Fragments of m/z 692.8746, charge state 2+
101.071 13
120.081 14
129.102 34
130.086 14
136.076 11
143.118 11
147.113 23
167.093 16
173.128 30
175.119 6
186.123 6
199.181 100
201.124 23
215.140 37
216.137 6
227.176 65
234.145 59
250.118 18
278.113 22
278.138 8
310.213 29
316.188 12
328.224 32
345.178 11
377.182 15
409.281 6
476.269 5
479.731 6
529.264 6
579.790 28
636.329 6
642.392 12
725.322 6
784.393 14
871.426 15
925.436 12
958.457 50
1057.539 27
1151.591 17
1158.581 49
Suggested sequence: LLTVSSH(+57.02)NLESK (confidence 75%)
Measured neutral mass: 1383.735 Da
Peaks accounted for:
y1: 147.113
y2: 234.145
y4: 476.269
y6: 784.393
y7: 871.426
y8: 958.457
y8++: 479.731
y9: 1057.539
y9++: 529.264
y10: 1158.581
y10++: 579.790
y11++: 636.329
b2: 227.176
b3: 328.224
b10: 1151.591
y1-H2O: 129.102
y1-NH3: 130.086
y2-H2O: 216.137
y3-H2O: 345.178
b3-H2O: 310.213
b4-H2O: 409.281
a2: 199.181
internal-TV-CO: 173.128
internal-TV: 201.124
internal-LT: 215.140

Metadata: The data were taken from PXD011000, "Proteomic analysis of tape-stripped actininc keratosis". The specimen is from Homo sapiens. The sample: material: skin stratum corneum (tape strip); clinical group: normal skin. The proteins had been digested by trypsin. Mass spectrometer Q Exactive, fragmentation HCD.